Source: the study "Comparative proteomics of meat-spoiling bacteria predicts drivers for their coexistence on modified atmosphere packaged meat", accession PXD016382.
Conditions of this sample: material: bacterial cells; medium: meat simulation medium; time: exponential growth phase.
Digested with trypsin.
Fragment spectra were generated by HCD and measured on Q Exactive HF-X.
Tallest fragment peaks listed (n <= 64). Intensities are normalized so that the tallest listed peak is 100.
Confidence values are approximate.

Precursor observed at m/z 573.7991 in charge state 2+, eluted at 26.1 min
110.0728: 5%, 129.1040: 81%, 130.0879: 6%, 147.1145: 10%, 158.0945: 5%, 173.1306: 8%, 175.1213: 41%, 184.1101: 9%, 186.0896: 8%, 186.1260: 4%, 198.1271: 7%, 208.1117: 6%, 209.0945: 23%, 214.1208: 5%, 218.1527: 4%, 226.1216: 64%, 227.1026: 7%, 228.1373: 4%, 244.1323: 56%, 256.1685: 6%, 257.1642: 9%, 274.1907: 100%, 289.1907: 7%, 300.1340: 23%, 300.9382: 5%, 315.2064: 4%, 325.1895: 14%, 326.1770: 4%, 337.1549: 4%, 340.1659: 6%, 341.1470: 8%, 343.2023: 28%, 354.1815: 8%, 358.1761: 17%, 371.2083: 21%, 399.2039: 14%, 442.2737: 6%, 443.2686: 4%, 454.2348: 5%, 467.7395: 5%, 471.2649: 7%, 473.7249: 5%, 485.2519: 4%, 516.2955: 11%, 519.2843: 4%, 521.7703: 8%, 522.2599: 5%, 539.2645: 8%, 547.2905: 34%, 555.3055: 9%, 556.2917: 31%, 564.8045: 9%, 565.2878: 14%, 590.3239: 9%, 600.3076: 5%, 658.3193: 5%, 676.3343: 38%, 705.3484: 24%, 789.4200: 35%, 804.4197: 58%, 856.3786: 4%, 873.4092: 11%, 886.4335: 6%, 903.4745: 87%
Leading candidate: DKNLEGTDVR
Chance of being right: 99%
Modified residues: none
Calculated mass: 1145.5677 Da
Mass error: +13.9 ppm
Intensity explained: 47%
Backbone bonds with an ion: 6 of 9
Neutral mass: 1145.584 Da
Order not shown by the fragments: D1-K2, G6-D8
Labelled peaks:
y2: 274.1907
b2-H2O: 226.1216
b2: 244.1323
y1: 175.1213
y6: 676.3343
y7: 789.4200
y5: 547.2905
y3-H2O: 371.2083
b3: 358.1761
precursor-NH3^2+: 565.2878
b8: 873.4092
y2-NH3: 257.1642
b3-NH3: 341.1470
b2-NH3: 227.1026
b4: 471.2649
y8-NH3: 886.4335
b3-H2O: 340.1659
y1-NH3: 158.0945
y6-H2O: 658.3193
b4-NH3: 454.2348
b5: 600.3076
internal NL: 228.1373
a4: 443.2686
b8-NH3: 856.3786